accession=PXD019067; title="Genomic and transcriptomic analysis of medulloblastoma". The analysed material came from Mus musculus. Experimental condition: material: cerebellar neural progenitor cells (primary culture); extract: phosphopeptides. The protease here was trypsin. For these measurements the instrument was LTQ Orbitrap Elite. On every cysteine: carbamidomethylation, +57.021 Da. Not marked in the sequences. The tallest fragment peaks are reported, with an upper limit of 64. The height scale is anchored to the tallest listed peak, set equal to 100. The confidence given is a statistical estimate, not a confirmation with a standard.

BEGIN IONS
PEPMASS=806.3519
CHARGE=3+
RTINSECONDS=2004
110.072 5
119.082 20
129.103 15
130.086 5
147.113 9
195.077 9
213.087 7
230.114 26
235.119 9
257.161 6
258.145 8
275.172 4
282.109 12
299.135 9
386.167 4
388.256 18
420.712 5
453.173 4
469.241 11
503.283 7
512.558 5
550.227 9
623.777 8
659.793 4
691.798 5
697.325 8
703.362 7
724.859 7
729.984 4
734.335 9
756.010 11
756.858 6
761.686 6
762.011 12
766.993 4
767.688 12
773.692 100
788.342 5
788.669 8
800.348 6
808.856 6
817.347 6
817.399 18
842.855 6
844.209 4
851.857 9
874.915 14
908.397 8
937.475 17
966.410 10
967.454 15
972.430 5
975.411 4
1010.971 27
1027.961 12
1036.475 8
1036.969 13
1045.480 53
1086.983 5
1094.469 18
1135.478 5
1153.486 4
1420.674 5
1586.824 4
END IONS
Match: TQS(ph)SGQDGRPQEEPHAEDLQK (0.95)
Modified residues: phosphorylation on S3 | Precursor mass error: +1.9 ppm | Bonds covered: 13 of 20 | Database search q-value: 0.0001 | Protein match: Phosphatidylinositol 4-phosphate 5-kinase type-1 gamma (Pip5k1c, O70161) | Species: Mus musculus | Observed mass: 2416.034 Da | Residues whose order the peaks leave open: T1-Q2, G5-Q6, G8-R9, P10-E13, A16-E17
Assignments:
m/z 147.113: y1
m/z 275.172: y2
m/z 388.256: y3
m/z 503.283: y4
m/z 703.362: y6
m/z 420.712: y7^2
m/z 937.475: y8
m/z 469.241: y8^2
m/z 1420.674: y12
m/z 817.399: y14^2
m/z 874.915: y15^2
m/z 967.454: y17^2
m/z 1010.971: y18^2
m/z 1094.469: y19^2
m/z 729.984: y19^3
m/z 230.114: b2
m/z 129.103: y1-18
m/z 130.086: y1-17
m/z 257.161: y2-18
m/z 258.145: y2-17
m/z 1045.480: y19-98^2
m/z 213.087: b2-17
m/z 299.135: b3-98
m/z 386.167: b4-98
m/z 691.798: b13-98^2
m/z 808.856: b15-98^2
m/z 966.410: b18-98^2
m/z 1086.983: b20-98^2
m/z 773.692: p-98^3
m/z 800.348: p-18^3
m/z 235.119: internal-PH
m/z 453.173: internal-HAED
m/z 550.227: internal-PHAED
m/z 110.072: imm(H)